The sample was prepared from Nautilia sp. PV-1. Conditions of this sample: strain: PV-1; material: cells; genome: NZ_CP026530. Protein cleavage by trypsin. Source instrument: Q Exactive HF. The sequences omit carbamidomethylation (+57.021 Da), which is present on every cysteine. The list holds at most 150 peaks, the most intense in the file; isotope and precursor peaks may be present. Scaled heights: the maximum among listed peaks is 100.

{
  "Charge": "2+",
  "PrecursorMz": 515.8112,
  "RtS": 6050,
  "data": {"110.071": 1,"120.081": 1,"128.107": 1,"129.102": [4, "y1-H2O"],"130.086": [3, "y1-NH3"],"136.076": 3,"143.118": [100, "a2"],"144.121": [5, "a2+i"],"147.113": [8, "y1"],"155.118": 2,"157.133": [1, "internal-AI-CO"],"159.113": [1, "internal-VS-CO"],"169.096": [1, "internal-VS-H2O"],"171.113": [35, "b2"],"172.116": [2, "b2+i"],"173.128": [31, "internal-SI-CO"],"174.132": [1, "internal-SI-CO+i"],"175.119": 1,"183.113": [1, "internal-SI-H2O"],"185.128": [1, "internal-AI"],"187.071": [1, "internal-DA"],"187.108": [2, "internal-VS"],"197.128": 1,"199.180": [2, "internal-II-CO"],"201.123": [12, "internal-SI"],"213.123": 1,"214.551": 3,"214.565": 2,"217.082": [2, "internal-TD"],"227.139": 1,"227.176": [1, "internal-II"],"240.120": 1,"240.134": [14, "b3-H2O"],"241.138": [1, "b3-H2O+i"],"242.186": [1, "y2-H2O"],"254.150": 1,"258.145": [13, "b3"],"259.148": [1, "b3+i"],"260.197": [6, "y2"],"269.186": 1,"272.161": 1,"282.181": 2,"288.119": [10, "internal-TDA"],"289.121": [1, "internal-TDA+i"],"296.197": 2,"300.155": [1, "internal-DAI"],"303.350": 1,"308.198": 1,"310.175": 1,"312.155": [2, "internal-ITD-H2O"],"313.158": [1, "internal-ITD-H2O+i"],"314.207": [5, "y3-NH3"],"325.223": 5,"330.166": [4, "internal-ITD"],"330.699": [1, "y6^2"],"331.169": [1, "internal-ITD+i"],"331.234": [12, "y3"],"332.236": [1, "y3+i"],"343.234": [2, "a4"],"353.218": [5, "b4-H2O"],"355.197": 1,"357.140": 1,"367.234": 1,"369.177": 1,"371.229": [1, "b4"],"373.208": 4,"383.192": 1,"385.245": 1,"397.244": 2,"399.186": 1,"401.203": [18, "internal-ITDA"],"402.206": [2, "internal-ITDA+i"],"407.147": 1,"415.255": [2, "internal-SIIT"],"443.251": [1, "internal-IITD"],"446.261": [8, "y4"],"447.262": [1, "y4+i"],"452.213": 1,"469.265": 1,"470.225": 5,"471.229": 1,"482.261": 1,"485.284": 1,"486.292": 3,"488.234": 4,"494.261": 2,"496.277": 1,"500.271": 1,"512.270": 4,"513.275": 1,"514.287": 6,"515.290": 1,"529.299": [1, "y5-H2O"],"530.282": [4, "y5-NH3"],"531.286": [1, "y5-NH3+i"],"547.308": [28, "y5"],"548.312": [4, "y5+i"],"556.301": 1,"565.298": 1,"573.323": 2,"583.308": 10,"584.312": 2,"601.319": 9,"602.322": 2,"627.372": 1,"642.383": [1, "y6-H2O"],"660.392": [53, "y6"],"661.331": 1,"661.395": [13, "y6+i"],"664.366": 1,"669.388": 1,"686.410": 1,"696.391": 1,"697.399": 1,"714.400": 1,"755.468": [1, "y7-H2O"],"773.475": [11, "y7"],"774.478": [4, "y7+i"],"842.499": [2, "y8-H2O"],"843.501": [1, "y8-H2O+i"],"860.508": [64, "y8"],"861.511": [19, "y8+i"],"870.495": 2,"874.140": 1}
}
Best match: AVSIITDAIK
Confidence: 0.99
Modified residues: none; Molecular formula: C46H83N11O15; Precursor mass error: +0.8 ppm; Explained intensity: 83%; Bond coverage: 8 of 9; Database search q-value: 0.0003; Source protein: Small ribosomal subunit protein uS10 (rpsJ, B9L6N4); Position in protein: 19-28; Measured neutral mass: 1029.608 Da; Order not shown by the fragments: A1-V2